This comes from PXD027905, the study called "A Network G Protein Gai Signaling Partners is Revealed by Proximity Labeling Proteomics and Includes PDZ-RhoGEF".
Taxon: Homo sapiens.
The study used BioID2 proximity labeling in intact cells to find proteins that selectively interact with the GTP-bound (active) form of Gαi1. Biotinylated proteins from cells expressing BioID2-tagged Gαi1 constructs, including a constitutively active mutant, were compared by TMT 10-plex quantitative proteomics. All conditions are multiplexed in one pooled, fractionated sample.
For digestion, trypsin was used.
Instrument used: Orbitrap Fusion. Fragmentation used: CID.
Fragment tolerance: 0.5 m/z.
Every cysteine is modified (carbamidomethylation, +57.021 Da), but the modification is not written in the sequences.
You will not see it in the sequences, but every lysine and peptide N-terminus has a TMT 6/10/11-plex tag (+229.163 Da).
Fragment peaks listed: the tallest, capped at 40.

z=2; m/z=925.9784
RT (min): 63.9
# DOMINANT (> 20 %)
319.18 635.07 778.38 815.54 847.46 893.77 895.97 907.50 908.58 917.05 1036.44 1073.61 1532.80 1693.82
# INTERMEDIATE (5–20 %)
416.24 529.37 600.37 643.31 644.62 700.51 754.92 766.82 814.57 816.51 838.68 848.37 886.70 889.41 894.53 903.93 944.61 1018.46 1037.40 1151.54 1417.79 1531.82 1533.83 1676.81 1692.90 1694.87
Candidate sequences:
1. LKDEETNEDSGR, probability 99%
Elemental formula: C70[13C]8H129N19[15N]2O30
Monoisotopic mass: 1849.9423 Da
Intensity explained: 65%
Precursor neutral mass: 1849.942 Da
Ions assigned:
- 815.54: b3
- 1036.44: y9
- 1532.80: b9
- 917.05: precursor-H2O^2
- 319.18: y3
- 778.38: y7
- 907.50: y8
- 1073.61: b5
- 766.82: b9^2
- 944.61: b4
- 1417.79: b8
- 416.24: y4-H2O
- 1533.83: b9 isotope
- 816.51: b3 isotope
- 700.51: b2
- 1151.54: y10
- 1018.46: y9-H2O
- 1037.40: y9 isotope
- 754.92: y11^2
- 1676.81: b11
- 889.41: y8-H2O